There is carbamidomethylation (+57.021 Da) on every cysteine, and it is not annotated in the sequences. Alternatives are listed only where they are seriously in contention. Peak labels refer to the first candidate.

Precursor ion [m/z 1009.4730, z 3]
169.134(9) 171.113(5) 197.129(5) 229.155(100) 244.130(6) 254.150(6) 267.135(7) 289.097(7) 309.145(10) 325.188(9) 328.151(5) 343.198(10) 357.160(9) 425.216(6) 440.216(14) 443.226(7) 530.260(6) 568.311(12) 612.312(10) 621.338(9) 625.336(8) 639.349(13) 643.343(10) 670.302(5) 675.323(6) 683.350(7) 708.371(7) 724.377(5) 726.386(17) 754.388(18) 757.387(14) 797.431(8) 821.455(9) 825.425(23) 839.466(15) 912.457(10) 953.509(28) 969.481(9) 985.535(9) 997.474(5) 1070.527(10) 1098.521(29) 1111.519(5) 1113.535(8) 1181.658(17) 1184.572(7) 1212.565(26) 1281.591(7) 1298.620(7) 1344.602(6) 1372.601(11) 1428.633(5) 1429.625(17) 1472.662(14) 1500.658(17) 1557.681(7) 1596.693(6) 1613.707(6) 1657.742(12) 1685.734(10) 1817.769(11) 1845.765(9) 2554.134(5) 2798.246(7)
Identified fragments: internal PV-CO = 169.134, a2 = 171.113, internal PV = 197.129, y2 = 229.155, internal DK = 244.130, internal PVG = 254.150, internal CGA = 289.097, y3-H2O = 325.188, b3 = 328.151, y3 = 343.198, internal CPV = 357.160, internal PVGAD = 440.216, internal PVGADK = 568.311, b5 = 612.312, b6 = 683.350, b7 = 754.388, a8 = 797.431, b8 = 825.425, y8-H2O = 839.466, b9 = 912.457, b10 = 969.481, y10 = 985.535, a11 = 1070.527, b11 = 1098.521, y12 = 1181.658, a12 = 1184.572, b12 = 1212.565, a13 = 1344.602, b13 = 1372.601, b14 = 1429.625, a15 = 1472.662, b15 = 1500.658, b16 = 1557.681, b17-H2O = 1596.693, a18 = 1657.742, b18 = 1685.734, a19 = 1817.769, b19 = 1845.765, b27-NH3 = 2554.134, b29 = 2798.246
Top candidate: TPEQRAAASGENCGAGGACPVGADKASINPL (almost certain)
Formula: C122H200N40O46S2
Calculated monoisotopic mass: 3025.3982 Da
Cleavages seen: 18 of 30
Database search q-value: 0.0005
Neutral mass: 3025.397 Da
Order not fixed by the main ion series: T1-E3, Q4-R5, G17-A18, P20-V21, G22-I28, P30-L31

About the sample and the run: The sample analysed here came from Caenorhabditis elegans. The digesting enzyme was chymotrypsin.